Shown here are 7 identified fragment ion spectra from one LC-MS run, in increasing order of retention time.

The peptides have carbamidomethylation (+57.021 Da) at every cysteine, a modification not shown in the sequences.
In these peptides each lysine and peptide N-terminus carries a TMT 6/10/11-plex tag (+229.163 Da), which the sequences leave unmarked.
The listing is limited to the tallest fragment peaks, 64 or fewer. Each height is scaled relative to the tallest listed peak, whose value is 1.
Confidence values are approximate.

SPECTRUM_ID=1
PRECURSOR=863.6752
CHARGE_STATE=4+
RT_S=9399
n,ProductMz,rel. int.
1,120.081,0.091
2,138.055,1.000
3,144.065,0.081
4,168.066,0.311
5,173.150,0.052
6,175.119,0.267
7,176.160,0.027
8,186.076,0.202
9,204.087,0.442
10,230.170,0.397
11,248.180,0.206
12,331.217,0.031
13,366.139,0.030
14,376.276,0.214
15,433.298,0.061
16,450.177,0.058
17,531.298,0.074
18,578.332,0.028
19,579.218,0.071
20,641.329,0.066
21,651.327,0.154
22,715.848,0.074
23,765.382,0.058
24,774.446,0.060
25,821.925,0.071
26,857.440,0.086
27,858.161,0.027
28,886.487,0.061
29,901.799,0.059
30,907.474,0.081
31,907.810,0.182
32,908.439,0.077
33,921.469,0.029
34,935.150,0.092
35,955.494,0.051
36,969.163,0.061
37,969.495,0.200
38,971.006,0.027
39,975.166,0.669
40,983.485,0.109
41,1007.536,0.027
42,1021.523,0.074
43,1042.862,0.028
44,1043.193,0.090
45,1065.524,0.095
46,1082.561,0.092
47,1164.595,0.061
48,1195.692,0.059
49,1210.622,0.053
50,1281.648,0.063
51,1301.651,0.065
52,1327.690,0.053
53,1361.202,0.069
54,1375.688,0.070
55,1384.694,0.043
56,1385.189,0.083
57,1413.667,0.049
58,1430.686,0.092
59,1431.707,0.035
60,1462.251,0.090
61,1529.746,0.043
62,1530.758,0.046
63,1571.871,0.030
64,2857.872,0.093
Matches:
  TN(HexNAc2Hex2)STFVQALVEHVKEECDR picked at isotope +1 0.90
What each peak is:
mz,ion
175.119,y1
450.177,y3
579.218,y4
1065.524,y6
1164.595,y7
1301.651,y8
651.327,y8^2
1430.686,y9
715.848,y9^2
1529.746,y10
765.382,y10^2
821.925,y11^2
857.440,y12^2
921.469,y13^2
971.006,y14^2
331.217,b1
1007.536,b7
1413.667,y9-NH3
138.055,oxonium HexNAc fragment
144.065,oxonium HexNAc fragment
168.066,oxonium HexNAc-2H2O
186.076,oxonium HexNAc-H2O
204.087,oxonium HexNAc
366.139,oxonium HexHexNAc
907.474,Y0^3
975.166,Y1^3
1042.862,Y2^3
1462.251,Y1^2
120.081,imm. F
230.170,whole tag
907.810,Y0^3 13C
1043.193,Y2^3 13C
1530.758,y10 13C

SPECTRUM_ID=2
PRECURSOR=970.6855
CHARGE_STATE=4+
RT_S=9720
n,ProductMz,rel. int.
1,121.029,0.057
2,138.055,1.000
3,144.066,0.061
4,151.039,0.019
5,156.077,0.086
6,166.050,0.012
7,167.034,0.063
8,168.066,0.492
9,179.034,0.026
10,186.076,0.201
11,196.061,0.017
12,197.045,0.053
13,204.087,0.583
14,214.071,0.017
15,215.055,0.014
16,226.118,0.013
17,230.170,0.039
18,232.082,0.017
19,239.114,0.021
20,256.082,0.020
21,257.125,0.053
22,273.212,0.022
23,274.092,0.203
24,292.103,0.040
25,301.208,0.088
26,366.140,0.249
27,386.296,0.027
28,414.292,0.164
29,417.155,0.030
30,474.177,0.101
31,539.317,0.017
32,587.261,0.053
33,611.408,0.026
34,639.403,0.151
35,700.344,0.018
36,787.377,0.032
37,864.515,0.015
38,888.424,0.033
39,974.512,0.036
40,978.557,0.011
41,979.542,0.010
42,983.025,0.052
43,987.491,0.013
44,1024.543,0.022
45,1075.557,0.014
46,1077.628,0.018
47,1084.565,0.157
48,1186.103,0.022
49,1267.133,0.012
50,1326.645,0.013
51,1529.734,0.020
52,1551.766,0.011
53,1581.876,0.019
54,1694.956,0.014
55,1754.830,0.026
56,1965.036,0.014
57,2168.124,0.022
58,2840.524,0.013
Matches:
  ALPQPQN(HexNAc4Hex5NeuAc1)VTSLLGCTH picked at isotope +1 0.90
What each peak is:
mz,ion
156.077,y1
257.125,y2
417.155,y3
474.177,y4
587.261,y5
700.344,y6
787.377,y7
888.424,y8
987.491,y9
1326.645,y12
1551.766,y14
301.208,b1
414.292,b2
639.403,b4
864.515,b6
978.557,b7
1077.628,b8
239.114,y2-H2O
273.212,a1
386.296,a2
611.408,a4
138.055,oxonium HexNAc fragment
144.066,oxonium HexNAc fragment
168.066,oxonium HexNAc-2H2O
186.076,oxonium HexNAc-H2O
204.087,oxonium HexNAc
274.092,oxonium NeuAc-H2O
292.103,oxonium NeuAc
366.140,oxonium HexHexNAc
983.025,Y0^2
1084.565,Y1^2
1186.103,Y2^2
1267.133,Y3^2
1965.036,Y0
2168.124,Y1
226.118,int PQ
230.170,whole tag

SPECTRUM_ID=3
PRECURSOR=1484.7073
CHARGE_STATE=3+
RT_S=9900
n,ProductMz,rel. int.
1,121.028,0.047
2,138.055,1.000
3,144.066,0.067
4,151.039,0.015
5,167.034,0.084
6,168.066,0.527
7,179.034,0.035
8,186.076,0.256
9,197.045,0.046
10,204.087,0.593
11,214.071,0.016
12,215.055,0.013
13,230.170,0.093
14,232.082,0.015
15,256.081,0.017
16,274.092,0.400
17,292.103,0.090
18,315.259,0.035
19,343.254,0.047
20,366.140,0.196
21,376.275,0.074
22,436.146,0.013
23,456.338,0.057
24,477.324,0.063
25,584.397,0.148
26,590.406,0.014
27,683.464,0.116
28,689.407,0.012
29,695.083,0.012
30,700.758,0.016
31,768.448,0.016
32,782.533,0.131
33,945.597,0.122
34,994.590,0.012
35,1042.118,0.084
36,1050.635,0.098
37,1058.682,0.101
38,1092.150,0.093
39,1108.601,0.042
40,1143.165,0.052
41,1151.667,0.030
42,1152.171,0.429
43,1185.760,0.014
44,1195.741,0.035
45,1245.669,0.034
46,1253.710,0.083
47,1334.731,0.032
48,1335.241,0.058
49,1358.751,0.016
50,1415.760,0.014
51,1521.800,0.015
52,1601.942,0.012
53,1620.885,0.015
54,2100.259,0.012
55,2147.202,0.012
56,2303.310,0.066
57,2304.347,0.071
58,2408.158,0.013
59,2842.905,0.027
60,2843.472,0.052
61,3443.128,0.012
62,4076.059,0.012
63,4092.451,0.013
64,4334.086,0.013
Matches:
  LLQVVYLHSNNITK carrying about 2352 Da of N-glycan of unsettled composition 0.90
What each peak is:
mz,ion
376.275,y1
477.324,y2
590.406,y3
343.254,b1
456.338,b2
584.397,b3
683.464,b4
782.533,b5
945.597,b6
1058.682,b7
1195.741,b8
315.259,a1
138.055,oxonium HexNAc fragment
144.066,oxonium HexNAc fragment
168.066,oxonium HexNAc-2H2O
186.076,oxonium HexNAc-H2O
204.087,oxonium HexNAc
274.092,oxonium NeuAc-H2O
292.103,oxonium NeuAc
366.140,oxonium HexHexNAc
700.758,Y0^3
768.448,Y1^3
1050.635,Y0^2
1152.171,Y1^2
1253.710,Y2^2
1334.731,Y3^2
1415.760,Y4^2
2100.259,Y0
230.170,whole tag
1335.241,Y3^2 13C

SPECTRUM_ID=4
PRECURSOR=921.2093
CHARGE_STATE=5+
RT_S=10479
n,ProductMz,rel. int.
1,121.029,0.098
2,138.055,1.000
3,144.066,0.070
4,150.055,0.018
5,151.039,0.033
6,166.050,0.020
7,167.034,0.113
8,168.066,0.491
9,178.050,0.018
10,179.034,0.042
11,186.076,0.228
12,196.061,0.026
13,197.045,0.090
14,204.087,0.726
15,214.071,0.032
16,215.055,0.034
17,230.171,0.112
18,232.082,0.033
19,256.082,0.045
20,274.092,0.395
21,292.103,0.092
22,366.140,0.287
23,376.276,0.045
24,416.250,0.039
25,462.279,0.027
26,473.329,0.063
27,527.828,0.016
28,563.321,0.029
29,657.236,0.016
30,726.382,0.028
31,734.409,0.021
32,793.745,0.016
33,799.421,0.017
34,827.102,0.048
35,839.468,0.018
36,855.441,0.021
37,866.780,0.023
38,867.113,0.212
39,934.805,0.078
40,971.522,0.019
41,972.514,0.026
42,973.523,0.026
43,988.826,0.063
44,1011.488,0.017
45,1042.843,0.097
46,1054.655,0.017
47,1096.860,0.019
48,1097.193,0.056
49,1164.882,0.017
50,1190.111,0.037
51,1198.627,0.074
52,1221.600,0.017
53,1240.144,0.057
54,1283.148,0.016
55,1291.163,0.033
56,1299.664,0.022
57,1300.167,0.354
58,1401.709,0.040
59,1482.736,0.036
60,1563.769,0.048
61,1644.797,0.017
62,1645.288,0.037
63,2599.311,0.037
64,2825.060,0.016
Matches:
  WFYIASAFRNEEYN(HexNAc4Hex5NeuAc2)K picked at isotope +1 0.90
What each peak is:
mz,ion
376.276,y1
416.250,b1
563.321,b2
726.382,b3
839.468,b4
138.055,oxonium HexNAc fragment
144.066,oxonium HexNAc fragment
168.066,oxonium HexNAc-2H2O
186.076,oxonium HexNAc-H2O
204.087,oxonium HexNAc
274.092,oxonium NeuAc-H2O
292.103,oxonium NeuAc
366.140,oxonium HexHexNAc
657.236,oxonium HexHexNAcNeuAc
799.421,Y0^3
867.113,Y1^3
934.805,Y2^3
988.826,Y3^3
1042.843,Y4^3
1096.860,Y5^3
1198.627,Y0^2
1300.167,Y1^2
1401.709,Y2^2
1482.736,Y3^2
1563.769,Y4^2
1644.797,Y5^2
2599.311,Y1
230.171,whole tag
1097.193,Y5^3 13C
1645.288,Y5^2 13C

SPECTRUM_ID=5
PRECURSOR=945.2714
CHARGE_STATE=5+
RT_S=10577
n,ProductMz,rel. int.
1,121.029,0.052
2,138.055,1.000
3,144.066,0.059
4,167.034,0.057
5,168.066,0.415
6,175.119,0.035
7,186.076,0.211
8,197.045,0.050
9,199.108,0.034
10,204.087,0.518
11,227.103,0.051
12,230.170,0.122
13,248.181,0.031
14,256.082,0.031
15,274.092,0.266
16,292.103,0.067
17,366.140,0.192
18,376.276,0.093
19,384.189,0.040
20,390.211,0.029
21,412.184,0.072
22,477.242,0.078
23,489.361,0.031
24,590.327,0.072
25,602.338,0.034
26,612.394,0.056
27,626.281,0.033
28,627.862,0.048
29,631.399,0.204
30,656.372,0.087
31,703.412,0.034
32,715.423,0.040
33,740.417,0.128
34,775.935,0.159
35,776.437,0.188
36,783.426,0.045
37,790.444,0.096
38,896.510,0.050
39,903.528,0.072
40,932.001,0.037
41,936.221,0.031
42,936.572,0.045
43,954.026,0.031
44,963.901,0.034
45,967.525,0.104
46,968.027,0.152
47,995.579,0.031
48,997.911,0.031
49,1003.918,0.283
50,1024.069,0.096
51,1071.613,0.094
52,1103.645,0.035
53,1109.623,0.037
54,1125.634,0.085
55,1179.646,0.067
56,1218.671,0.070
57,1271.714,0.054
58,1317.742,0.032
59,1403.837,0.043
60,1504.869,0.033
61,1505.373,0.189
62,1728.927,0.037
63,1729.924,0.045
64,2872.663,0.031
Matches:
  LGALN(HexNAc4Hex5NeuAc1)SSLQLLEDRLHQLSLK picked at isotope +2 0.90
What each peak is:
mz,ion
376.276,y1
489.361,y2
612.394,y8^2
995.579,b16^2
936.572,y6-H2O
1103.645,y17-NH3^2
138.055,oxonium HexNAc fragment
144.066,oxonium HexNAc fragment
168.066,oxonium HexNAc-2H2O
186.076,oxonium HexNAc-H2O
204.087,oxonium HexNAc
274.092,oxonium NeuAc-H2O
292.103,oxonium NeuAc
366.140,oxonium HexHexNAc
936.221,Y0^3
1003.918,Y1^3
1071.613,Y2^3
1125.634,Y3^3
1179.646,Y4^3
1403.837,Y0^2
1505.373,Y1^2
230.170,whole tag

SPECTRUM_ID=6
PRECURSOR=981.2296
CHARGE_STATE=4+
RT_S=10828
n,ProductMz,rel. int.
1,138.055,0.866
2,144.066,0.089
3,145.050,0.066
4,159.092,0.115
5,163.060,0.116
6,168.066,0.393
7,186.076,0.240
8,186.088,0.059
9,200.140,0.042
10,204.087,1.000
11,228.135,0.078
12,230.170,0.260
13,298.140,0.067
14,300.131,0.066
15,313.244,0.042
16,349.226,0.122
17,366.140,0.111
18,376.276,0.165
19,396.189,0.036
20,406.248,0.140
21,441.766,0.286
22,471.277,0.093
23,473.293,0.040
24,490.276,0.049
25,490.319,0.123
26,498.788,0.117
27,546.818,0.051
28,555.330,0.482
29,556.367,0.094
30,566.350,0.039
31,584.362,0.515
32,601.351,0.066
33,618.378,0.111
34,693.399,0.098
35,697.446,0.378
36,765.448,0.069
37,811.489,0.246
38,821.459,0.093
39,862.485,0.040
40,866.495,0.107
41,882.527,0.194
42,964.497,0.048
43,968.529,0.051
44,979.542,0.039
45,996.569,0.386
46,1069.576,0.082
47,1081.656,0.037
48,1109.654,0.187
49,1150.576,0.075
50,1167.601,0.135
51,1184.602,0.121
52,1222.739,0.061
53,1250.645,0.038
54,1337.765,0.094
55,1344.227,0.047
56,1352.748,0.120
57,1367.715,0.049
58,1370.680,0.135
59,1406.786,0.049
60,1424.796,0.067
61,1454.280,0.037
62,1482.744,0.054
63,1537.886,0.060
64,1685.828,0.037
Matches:
  GPSLLNANLLDSLWDTFQN(HexNAc2Hex5)K picked at isotope +1 0.90
What each peak is:
mz,ion
376.276,y1
490.319,y2
618.378,y3
765.448,y4
866.495,y5
1167.601,y7
1367.715,y9
1482.744,y10
471.277,b3
584.362,b4
697.446,b5
811.489,b6
882.527,b7
996.569,b8
1109.654,b9
1222.739,b10
1337.765,b11
1424.796,b12
1537.886,b13
473.293,y2-NH3
601.351,y3-NH3
964.497,y6-NH3
1150.576,y7-NH3
566.350,b4-H2O
979.542,b8-NH3
1406.786,b12-H2O
556.367,a4
1081.656,a9
138.055,oxonium HexNAc fragment
144.066,oxonium HexNAc fragment
168.066,oxonium HexNAc-2H2O
186.076,oxonium HexNAc-H2O
204.087,oxonium HexNAc
366.140,oxonium HexHexNAc
1352.748,Y0^2
1454.280,Y1^2
186.088,int NA
200.140,int LN-CO
228.135,int LN
300.131,int NAN
159.092,imm. W
230.170,whole tag

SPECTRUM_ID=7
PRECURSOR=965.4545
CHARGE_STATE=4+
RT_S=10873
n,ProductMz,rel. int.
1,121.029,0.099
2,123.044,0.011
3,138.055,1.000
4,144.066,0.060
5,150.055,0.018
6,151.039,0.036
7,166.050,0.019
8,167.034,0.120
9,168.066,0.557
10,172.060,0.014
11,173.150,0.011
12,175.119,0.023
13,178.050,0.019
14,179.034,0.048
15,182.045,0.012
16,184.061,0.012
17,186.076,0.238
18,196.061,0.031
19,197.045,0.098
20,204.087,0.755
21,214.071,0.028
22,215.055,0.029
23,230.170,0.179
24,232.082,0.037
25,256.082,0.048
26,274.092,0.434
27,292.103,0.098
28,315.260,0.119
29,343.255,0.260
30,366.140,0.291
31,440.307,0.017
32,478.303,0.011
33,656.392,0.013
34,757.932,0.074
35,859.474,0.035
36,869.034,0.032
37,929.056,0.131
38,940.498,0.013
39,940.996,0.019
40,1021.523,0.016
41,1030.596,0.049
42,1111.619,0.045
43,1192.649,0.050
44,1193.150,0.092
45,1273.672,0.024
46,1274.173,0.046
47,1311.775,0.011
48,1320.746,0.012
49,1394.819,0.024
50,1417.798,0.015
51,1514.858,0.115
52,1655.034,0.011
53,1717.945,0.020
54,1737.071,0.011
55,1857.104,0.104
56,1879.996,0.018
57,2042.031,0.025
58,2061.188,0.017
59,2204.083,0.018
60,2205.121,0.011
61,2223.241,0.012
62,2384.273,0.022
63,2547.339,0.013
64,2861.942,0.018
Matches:
  LPPGLLAN(HexNAc4Hex5NeuAc2)FTLLR 0.90
What each peak is:
mz,ion
175.119,y1
1311.775,y12
656.392,y12^2
343.255,b1
440.307,b2
315.260,a1
138.055,oxonium HexNAc fragment
144.066,oxonium HexNAc fragment
168.066,oxonium HexNAc-2H2O
186.076,oxonium HexNAc-H2O
204.087,oxonium HexNAc
274.092,oxonium NeuAc-H2O
292.103,oxonium NeuAc
366.140,oxonium HexHexNAc
929.056,Y1^2
1030.596,Y2^2
1111.619,Y3^2
1192.649,Y4^2
1273.672,Y5^2
1857.104,Y1
2384.273,Y4
478.303,int PPGLL
230.170,whole tag
1193.150,Y4^2 13C
1274.173,Y5^2 13C

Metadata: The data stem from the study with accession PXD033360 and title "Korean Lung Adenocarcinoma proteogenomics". The material is from Homo sapiens. The digesting enzyme was trypsin. Precursors were fragmented using HCD; instrument: Q Exactive.